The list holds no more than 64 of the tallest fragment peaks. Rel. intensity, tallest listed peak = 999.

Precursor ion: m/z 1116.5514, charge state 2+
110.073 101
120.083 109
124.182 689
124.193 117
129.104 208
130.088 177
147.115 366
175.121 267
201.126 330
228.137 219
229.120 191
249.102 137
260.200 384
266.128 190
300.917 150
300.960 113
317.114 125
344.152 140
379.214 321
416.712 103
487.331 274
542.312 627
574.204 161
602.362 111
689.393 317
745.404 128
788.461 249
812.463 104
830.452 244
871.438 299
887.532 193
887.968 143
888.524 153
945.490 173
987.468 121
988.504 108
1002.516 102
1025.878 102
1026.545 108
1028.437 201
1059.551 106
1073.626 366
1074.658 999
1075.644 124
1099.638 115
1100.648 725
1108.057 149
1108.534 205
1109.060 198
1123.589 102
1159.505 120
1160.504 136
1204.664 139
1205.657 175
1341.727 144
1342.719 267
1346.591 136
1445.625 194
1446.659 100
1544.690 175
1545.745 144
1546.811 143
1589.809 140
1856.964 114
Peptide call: DLDDDLGFHMWVVSDNLLK
Conf.: 0.99
PTMs: none
Error: +14.1 ppm
Source protein: Aspartate-semialdehyde dehydrogenase (asd, A0AAW9JXM8)
Protein positions: 308-326
Peak annotations:
y1: 147.12
y2: 260.20
y4: 487.33
y5: 602.36
y6: 689.39
y7: 788.46
y8: 887.53
y9: 1073.63
y10: 1204.66
y11: 1341.73
b2: 229.12
b3: 344.15
b5: 574.20
b9: 1028.44
y1-H2O: 129.10
y1-NH3: 130.09
a2: 201.13
internal SDN: 317.11
H immonium: 110.07
F immonium: 120.08
y10 M+1: 1205.66

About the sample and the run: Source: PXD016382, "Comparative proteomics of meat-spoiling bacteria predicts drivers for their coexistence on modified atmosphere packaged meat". Sample details: material: bacterial cells; medium: meat simulation medium; time: exponential growth phase. Digested with trypsin. Spectra were acquired by HCD fragmentation; the instrument was Q Exactive HF-X.